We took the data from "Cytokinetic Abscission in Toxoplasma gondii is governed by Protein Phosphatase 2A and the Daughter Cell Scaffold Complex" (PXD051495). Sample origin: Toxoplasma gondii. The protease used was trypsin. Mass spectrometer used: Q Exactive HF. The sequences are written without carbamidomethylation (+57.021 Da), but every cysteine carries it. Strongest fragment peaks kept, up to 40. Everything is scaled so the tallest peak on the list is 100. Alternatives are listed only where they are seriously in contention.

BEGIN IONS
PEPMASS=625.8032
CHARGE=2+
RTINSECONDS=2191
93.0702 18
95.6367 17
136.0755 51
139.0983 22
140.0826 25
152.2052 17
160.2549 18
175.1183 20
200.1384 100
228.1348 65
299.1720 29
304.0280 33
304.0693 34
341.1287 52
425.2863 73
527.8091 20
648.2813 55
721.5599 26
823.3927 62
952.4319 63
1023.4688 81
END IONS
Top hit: NLAEGESVEFR
ID confidence: 90%
Precursor mass error: -1.6 ppm
Share of listed intensity explained: 48%
Bonds covered: 4 of 10
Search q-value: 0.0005
Protein's organism: Toxoplasma gondii
Measured neutral mass: 1249.592 Da
Stretches of unproven order: N1-L2, G5-F10
Peak labels:
y_1 175.1183
y_7 823.3927
y_8 952.4319
y_9 1023.4688
b_2 228.1348
b_3 299.1720
a_2 200.1384